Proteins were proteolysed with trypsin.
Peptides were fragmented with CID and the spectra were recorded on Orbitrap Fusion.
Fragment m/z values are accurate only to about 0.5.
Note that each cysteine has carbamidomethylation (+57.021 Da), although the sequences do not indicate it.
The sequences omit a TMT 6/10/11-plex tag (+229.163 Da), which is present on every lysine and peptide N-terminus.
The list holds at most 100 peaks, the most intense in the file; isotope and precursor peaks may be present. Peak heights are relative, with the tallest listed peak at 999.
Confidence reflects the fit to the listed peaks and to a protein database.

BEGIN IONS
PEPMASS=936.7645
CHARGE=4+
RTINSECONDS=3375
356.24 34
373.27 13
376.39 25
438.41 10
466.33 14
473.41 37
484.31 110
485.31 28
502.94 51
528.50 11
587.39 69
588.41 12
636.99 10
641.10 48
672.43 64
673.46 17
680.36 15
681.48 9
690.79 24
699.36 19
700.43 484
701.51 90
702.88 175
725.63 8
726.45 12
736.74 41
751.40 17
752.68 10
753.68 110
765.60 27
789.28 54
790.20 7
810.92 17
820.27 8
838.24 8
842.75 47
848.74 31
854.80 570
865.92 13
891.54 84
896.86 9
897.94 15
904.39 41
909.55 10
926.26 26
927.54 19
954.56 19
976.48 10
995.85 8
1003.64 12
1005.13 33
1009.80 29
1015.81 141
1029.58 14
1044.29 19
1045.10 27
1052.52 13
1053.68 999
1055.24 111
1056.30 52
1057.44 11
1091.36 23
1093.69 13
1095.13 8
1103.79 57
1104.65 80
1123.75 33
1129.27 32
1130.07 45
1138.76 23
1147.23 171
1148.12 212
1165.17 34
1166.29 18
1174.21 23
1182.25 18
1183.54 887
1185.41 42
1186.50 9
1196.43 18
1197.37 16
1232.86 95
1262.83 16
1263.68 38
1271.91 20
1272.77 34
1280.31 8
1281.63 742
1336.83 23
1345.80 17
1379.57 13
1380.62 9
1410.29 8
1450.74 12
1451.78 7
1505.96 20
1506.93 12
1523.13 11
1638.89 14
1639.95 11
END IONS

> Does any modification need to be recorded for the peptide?
No modifications to list.

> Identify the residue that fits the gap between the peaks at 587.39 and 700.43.
The residue matching the gap of 113.04 is leucine or isoleucine (L/I), residue mass 113.08.

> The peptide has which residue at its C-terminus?
K = lysine.

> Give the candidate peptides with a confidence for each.
AGDNIPEEQPVASTPTTVSDGENKKDK
Certainty: good, 90%
Close rivals: none

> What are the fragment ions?
376.39 = y1, 587.39 = b4, 588.41 = b4 13C, 672.43 = a5, 700.43 = b5, 701.51 = b5 13C, 702.88 = y13 3+, 753.68 = y7 2+, 765.60 = y15 3+, 789.28 = y16 3+, 854.80 = y18 3+ or y9 2+, 891.54 = y19-H2O 3+ or y19-NH3 3+, 1005.13 = y12 2+, 1015.81 = y22 3+, 1053.68 = y13 2+ or b19-H2O 2+, 1055.24 = b8, 1056.30 = b8 13C, 1091.36 = y24 3+, 1138.76 = y15-H2O 2+, 1148.12 = y15 2+, 1174.21 = y16-H2O 2+, 1183.54 = b9 or y16 2+, 1232.86 = y17 2+, 1263.68 = b10-NH3, 1281.63 = y18 2+

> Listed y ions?
y1, y7, y12, y13, y15, y16, y17, y18, y22 and y24.